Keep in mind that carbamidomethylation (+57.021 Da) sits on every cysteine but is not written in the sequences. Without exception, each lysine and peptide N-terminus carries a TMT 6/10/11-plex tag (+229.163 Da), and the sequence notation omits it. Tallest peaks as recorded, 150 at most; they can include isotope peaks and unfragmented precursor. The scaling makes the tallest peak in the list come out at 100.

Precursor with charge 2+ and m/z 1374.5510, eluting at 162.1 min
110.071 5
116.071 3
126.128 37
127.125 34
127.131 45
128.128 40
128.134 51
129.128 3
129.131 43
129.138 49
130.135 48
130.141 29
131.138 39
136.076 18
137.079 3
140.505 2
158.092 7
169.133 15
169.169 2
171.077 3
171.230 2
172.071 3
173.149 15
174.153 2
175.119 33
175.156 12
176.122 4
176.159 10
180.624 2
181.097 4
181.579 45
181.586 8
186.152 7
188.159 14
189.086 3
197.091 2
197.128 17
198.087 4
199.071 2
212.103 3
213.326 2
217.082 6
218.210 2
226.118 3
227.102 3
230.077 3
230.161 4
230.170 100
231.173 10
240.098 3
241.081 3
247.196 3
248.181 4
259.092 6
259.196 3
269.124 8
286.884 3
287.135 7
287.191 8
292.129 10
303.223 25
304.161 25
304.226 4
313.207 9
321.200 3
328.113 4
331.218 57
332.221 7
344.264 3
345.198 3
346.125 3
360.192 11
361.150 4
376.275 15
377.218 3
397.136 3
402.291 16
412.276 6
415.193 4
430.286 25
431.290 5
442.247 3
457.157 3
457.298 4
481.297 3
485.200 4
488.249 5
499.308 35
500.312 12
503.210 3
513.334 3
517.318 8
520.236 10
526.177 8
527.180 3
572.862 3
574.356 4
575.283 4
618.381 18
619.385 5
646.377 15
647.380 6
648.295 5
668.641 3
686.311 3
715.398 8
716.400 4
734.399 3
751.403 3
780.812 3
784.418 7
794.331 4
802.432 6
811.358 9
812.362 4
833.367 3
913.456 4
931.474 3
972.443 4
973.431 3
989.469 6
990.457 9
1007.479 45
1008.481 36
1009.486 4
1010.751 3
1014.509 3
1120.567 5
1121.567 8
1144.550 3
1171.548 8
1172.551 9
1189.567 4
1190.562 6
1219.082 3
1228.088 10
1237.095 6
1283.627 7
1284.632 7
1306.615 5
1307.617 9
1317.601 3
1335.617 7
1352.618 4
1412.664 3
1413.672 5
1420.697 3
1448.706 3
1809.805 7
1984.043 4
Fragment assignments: 175.119 (y1), 304.161 (y2), 520.236 (y4), 648.295 (y5), 811.358 (y6), 1007.479 (y8), 1120.567 (y9), 1283.627 (y10), 1412.664 (y11), 331.218 (b1), 430.286 (b2), 158.092 (y1-17), 287.135 (y2-17), 415.193 (y3-18), 503.210 (y4-17), 794.331 (y6-17), 989.469 (y8-18), 990.457 (y8-17), 412.276 (b2-18), 499.308 (b3-98), 646.377 (b4-98), 303.223 (a1), 402.291 (a2), 328.113 (SEE-18 internal), 346.125 (SEE internal), 360.192 (PVY internal), 488.249 (PVYQ internal), 575.283 (PVYQS internal), 136.076 (Y immonium), 230.170 (cleaved tag), 126.128 (reporter), 127.125 (reporter), 127.131 (reporter), 128.128 (reporter), 128.134 (reporter), 129.128 (reporter), 129.131 (reporter), 129.138 (reporter), 130.135 (reporter), 130.141 (reporter), 131.138 (reporter), 137.079 (Y immonium 13C), 176.122 (y1 13C), 231.173 (cleaved tag 13C), 304.226 (a1 13C), 332.221 (b1 13C), 431.290 (b2 13C), 500.312 (b3-98 13C), 647.380 (b4-98 13C), 812.362 (y6 13C), 1008.481 (y8 13C), 1009.486 (y8 13C2), 1284.632 (y10 13C), 1413.672 (y11 13C)
Assignment: TVS[+79.9663]FS[+79.9663]S[+79.9663]EEEYIPVYQSEER
Reliability: 85%
Next best: another sequence or form (prob. 15%)
Modifications: phosphorylation on S3, phosphorylation on S5 and phosphorylation on S6 | Monoisotopic mass: 2747.0897 Da | Intensity explained: 66% | From protein: Ribosome quality control complex subunit 2 (PF3D7_1202600, A0A144A0J9) | Species: Plasmodium falciparum | Measured neutral mass: 2747.087 Da | Residues the ladder does not order: S3-E8, P12-V13, S16-E17

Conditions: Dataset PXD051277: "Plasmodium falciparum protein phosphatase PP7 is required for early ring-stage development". Sample species: Plasmodium falciparum 3D7. Sample details: strain: 3D7 DiCre PP7-HA:loxP; material: schizonts (saponin-lysed parasite pellet); medium: RPMI 1640 with Albumax II in human erythrocytes; extract: SMOAC phosphopeptide enrichment, basic reversed-phase fractionation; tmt channels: vehicle (DMSO) vs rapamycin-induced PP7 disruption, 5 each; fraction: fraction 4. Enzyme used for proteolysis: trypsin. Instrument and fragmentation method: Orbitrap Eclipse, HCD.